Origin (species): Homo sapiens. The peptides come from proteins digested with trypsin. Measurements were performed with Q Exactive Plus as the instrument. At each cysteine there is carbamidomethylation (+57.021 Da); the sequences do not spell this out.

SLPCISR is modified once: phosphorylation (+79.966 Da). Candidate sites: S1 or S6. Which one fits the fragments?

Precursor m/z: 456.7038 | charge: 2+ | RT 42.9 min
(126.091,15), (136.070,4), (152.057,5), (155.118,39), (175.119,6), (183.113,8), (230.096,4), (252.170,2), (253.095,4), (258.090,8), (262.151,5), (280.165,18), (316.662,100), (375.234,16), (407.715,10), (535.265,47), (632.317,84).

Take y5++ at 316.662, y4 at 535.265 and y5 at 632.317: this evidence fits S1 and not S6. The site is S1, that is, S[Phospho]LPCISR.

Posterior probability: 99%
Fragment assignments: 175.119 = y1 | 262.151 = y2 | 375.234 = y3 | 535.265 = y4 | 632.317 = y5 | 316.662 = y5++ | 183.113 = b2-H3PO4 | 280.165 = b3-H3PO4 | 253.095 = a2 | 407.715 = p-H3PO4++ | 230.096 = PC-CO internal | 258.090 = PC internal